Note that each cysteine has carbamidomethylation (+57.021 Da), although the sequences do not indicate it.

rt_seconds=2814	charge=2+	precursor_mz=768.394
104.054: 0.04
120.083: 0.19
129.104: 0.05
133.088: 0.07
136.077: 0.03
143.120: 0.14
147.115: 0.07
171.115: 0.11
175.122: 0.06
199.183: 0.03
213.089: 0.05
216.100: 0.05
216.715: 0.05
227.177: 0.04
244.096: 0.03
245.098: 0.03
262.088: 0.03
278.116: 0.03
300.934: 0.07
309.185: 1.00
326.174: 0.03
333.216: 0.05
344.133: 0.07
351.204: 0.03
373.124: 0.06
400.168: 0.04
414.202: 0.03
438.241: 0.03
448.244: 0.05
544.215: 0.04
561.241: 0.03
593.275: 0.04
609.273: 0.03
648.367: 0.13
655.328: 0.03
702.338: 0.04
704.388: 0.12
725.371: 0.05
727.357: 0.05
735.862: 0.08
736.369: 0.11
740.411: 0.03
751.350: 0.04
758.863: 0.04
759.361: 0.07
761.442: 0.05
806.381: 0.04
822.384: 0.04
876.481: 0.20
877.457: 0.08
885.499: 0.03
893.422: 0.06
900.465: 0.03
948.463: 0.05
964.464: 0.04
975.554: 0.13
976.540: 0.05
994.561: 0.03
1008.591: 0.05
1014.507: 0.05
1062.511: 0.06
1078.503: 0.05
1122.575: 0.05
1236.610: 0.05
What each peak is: y1 at 147.115, y3 at 333.216, y4 at 448.244, y6 at 648.367, y7 at 761.442, y8 at 876.481, y9 at 975.554, y10 at 1122.575, y11 at 1236.610, b2 at 171.115, b4 at 414.202, b5 at 561.241, y1-H2O at 129.104, b5-NH3 at 544.215, a2 at 143.120, imm. M at 104.054
Matches: {"AVENM(ox)VDISLDSVK": 0.99}
Molecular formula: C64H110N16O25S; Intensity explained: 26%; Bond coverage: 10 of 13; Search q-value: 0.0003; Neutral mass: 1534.773 Da

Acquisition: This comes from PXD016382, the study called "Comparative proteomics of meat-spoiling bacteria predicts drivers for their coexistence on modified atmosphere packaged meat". Experimental condition: material: bacterial cells; medium: meat simulation medium; time: exponential growth phase. The digesting enzyme was trypsin. Fragment spectra were generated by HCD and measured on Q Exactive HF-X.